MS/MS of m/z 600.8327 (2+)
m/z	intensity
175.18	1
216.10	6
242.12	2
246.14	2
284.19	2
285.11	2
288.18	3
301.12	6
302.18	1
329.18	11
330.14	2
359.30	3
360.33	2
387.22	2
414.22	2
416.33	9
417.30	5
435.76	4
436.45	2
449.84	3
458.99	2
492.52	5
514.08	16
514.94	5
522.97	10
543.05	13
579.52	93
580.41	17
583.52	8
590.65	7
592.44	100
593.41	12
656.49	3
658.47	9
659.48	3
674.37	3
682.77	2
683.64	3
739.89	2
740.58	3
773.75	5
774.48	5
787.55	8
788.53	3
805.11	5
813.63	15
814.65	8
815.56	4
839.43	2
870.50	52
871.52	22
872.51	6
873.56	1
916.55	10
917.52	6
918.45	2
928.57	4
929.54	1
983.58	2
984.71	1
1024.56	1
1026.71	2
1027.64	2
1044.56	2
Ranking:
1) [Carbamyl]-LQEELEKLR | 0.45
2) [Carbamyl]-IQEELEKLR | 0.45
Precursor neutral mass: 1199.651 Da
Fragment assignments for the leading candidate:
* 175.18 = y(1)
* 288.18 = y(2)
* 414.22 = b(3)
* 416.33 = y(3)
* 514.08 = b(8)²⁺ or y(8)-H2O²⁺
* 522.97 = y(8)²⁺
* 656.49 = b(5)
* 658.47 = y(5)
* 659.48 = y(5) 13C
* 787.55 = y(6)
* 788.53 = y(6) 13C
* 916.55 = y(7)
* 917.52 = y(7) 13C

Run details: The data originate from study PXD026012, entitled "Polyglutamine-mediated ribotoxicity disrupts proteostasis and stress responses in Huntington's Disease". Organisms in this study: Homo sapiens and Mus musculus. Polysome or detergent-resistant aggregate proteins precipitated with methanol-chloroform, reduced, alkylated and trypsin digested in urea. Peptides were separated by nanoLC on a C18 EASY-Spray column and analysed by data-dependent MS/MS on a Q Exactive Plus or Orbitrap Elite. Sample details: method: CID, ion trap MS/MS peak list (MaxQuant). Proteolysis: trypsin. Fragments were measured at unit resolution, so match them within 0.5 m/z.